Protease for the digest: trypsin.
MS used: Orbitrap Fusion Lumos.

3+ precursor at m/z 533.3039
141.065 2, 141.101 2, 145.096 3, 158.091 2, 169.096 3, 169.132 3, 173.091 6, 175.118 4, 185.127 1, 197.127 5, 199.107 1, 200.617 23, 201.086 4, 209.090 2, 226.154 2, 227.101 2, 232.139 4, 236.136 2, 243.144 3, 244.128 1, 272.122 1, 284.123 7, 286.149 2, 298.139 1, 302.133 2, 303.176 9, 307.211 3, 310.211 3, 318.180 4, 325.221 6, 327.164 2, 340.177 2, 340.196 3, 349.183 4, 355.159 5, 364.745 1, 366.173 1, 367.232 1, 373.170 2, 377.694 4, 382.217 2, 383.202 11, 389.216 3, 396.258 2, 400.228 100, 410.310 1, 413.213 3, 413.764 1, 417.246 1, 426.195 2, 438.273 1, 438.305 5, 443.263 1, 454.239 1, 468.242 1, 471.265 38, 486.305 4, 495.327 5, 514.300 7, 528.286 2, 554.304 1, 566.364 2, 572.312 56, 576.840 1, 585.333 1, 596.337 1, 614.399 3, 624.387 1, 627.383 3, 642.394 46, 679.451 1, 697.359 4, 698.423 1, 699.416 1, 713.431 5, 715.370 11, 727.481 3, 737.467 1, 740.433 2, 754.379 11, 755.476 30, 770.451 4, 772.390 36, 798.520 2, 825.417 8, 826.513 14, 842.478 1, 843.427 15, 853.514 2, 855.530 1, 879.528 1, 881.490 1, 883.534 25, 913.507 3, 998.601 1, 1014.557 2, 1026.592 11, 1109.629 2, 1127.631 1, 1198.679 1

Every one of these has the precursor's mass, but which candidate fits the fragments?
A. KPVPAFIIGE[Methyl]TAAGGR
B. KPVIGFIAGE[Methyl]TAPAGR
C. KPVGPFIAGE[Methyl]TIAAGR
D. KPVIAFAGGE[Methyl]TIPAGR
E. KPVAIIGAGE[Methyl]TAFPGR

Result: B, KPVIGFIAGE[Methyl]TAPAGR. b and y ions that find a matching peak: 4 for A, 23 for B, 5 for C, 9 for D and 6 for E.

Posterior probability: 90%
Annotated peaks:
  141.101 int AP-CO
  145.096 int TA-CO
  158.091 y(1)-NH3
  169.096 int AP
  169.132 int PV-CO
  173.091 int TA
  175.118 y(1)
  185.127 int IA
  197.127 int PV
  200.617 y(4)(2+)
  201.086 int GE[Methyl]
  226.154 b(2)
  232.139 y(2)
  236.136 y(5)(2+)
  272.122 int AGE[Methyl]
  284.123 int GE[Methyl]T-H2O
  286.149 y(3)-NH3
  302.133 int GE[Methyl]T
  303.176 y(3)
  307.211 b(3)-H2O
  310.211 int PVI
  318.180 int IGF
  325.221 b(3)
  349.183 y(7)-H2O(2+)
  367.232 int PVIG
  373.170 int AGE[Methyl]T
  377.694 y(8)-H2O(2+)
  382.217 y(4)-H2O
  383.202 y(4)-NH3
  389.216 int GFIA
  400.228 y(4)
  410.310 a(4)
  413.213 y(9)-H2O(2+)
  413.764 b(8)(2+)
  417.246 int VIGF
  438.305 b(4)
  454.239 y(5)-NH3
  471.265 y(5)
  495.327 b(5)
  514.300 int PVIGF
  554.304 y(6)-H2O
  572.312 y(6)
  614.399 a(6)
  624.387 b(6)-H2O
  627.383 int PVIGFI
  642.394 b(6)
  697.359 y(7)-H2O
  715.370 y(7)
  727.481 a(7)
  737.467 b(7)-H2O
  754.379 y(8)-H2O
  755.476 b(7)
  772.390 y(8)
  798.520 a(8)
  825.417 y(9)-H2O
  826.513 b(8)
  843.427 y(9)
  883.534 b(9)
  998.601 a(10)
  1026.592 b(10)
  1109.629 b(11)-H2O
  1127.631 b(11)
  1198.679 b(12)